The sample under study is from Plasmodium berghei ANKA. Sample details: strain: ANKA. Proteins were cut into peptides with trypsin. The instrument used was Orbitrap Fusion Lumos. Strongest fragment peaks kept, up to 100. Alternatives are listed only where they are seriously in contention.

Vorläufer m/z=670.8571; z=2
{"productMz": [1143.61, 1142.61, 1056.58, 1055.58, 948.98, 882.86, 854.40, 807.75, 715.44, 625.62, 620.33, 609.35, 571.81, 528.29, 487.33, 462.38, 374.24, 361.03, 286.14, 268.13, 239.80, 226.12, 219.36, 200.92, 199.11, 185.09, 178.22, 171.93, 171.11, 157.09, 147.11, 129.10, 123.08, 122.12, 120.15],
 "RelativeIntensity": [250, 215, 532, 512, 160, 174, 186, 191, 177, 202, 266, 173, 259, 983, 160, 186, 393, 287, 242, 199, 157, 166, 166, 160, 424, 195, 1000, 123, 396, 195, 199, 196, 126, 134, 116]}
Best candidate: TPSPQDEVINLK [confident, 99%]
Modifications: none
Formula: C58H97N15O21
Monoisotopic mass: 1339.6983 Da
Mass error: +1.0 ppm
Backbone bonds with an ion: 7 of 11
From protein: MORN repeat protein, putative (PBANKA_1114300, A0A509AM74)
Residues: 550-561
Organism: Plasmodium berghei
Order taken from the database: P4-D6, E7-V8, N10-L11
Fragment annotation: y1-H2O at 129.10; y1 at 147.11; a2 at 171.11; internal-PS at 185.09; b2 at 199.11; internal-PQ at 226.12; b3-H2O at 268.13; b3 at 286.14; y3 at 374.24; y4 at 487.33; y9²⁺ at 528.29; y10²⁺ at 571.81; y11²⁺ at 620.33; y6 at 715.44; b8 at 854.40; y9 at 1055.58; y9 isotope at 1056.58; y10 at 1142.61; y10 isotope at 1143.61